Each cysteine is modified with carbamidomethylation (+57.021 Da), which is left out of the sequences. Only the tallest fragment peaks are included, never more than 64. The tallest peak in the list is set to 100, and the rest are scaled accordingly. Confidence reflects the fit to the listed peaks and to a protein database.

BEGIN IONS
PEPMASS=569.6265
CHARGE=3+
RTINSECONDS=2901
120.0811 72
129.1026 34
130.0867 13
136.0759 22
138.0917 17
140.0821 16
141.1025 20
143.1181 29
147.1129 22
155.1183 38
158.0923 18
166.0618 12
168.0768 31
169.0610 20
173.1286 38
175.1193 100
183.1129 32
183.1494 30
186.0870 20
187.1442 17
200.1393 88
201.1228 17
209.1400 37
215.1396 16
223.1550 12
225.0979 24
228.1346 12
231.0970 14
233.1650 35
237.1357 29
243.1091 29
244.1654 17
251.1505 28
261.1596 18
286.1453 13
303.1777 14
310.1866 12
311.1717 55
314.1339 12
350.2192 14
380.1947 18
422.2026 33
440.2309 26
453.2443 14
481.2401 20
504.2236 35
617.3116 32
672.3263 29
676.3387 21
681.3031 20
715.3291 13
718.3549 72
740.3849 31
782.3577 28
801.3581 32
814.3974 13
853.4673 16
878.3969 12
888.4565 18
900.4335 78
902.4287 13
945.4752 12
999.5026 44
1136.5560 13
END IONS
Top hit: NLTELHVVETMHQR [very high]
Elemental formula: C72H119N23O23S
Error: +0.4 ppm
Bonds covered: 10 of 13
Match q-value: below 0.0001
Species: Proteus mirabilis
Neutral mass: 1705.858 Da
Stretches of unproven order: N1-L2, T3-L5
Ions assigned:
y(1)-NH3+: 158.0923
y(1)+: 175.1193
a(2)+: 200.1393
b(2)+: 228.1346
y(4)++: 286.1453
y(2)+: 303.1777
b(3)-H2O+: 311.1717
internal LHV: 350.2192
internal ELH: 380.1947
y(3)+: 440.2309
internal TELH: 481.2401
y(5)+: 672.3263
y(12)++: 740.3849
y(6)+: 801.3581
y(7)+: 900.4335
y(8)+: 999.5026
y(9)+: 1136.5560

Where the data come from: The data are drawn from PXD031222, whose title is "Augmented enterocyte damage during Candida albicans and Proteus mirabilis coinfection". The study's record names Candida albicans and Proteus mirabilis HI4320. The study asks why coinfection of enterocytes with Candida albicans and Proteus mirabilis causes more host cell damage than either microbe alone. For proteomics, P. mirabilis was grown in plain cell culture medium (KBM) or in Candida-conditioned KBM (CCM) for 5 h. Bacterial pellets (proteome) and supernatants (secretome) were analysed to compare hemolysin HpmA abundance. Experimental condition: strain: HI4320; medium: KBM cell culture medium; treatment: none (unconditioned medium); time: 5 h. The peptides result from digestion with trypsin. The data come from Q Exactive HF.